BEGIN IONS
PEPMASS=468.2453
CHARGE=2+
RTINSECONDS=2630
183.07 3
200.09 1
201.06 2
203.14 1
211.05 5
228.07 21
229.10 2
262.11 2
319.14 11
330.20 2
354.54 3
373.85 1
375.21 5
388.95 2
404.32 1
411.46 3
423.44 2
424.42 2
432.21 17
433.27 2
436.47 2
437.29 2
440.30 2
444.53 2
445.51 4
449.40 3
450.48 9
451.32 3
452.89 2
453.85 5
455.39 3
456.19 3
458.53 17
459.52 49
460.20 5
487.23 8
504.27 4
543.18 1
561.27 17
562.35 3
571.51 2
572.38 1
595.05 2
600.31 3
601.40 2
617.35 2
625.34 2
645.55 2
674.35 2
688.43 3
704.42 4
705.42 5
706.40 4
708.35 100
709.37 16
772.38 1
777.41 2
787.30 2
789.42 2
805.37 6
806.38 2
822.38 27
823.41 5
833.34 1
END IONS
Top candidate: INFEIGDK
How sure: 0.99
Modified residues: none
Monoisotopic mass: 934.4760 Da
Mass error: +0.1 ppm
Explained intensity: 71%
Bonds covered: 6 of 7
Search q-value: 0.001
Precursor neutral mass: 934.476 Da
Fragment assignments: b_2-NH3 = 211.05, b_2 = 228.07, y_3 = 319.14, b_3 = 375.21, y_4 = 432.21, y_4 iso1 = 433.27, prec-H2O²⁺ = 459.52, b_4-NH3 = 487.23, b_4 = 504.27, y_5 = 561.27, y_5 iso1 = 562.35, b_5-NH3 = 600.31, b_5 = 617.35, y_6 = 708.35, y_6 iso1 = 709.37, b_7 = 789.42, y_7-NH3 = 805.37, y_7-NH3 iso1 = 806.38, y_7 = 822.38, y_7 iso1 = 823.41

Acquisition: The proteins had been digested by trypsin. Mass spectrometer: LTQ Orbitrap Velos. Fragmentation method: CID. Fragment m/z values are accurate only to about 0.5.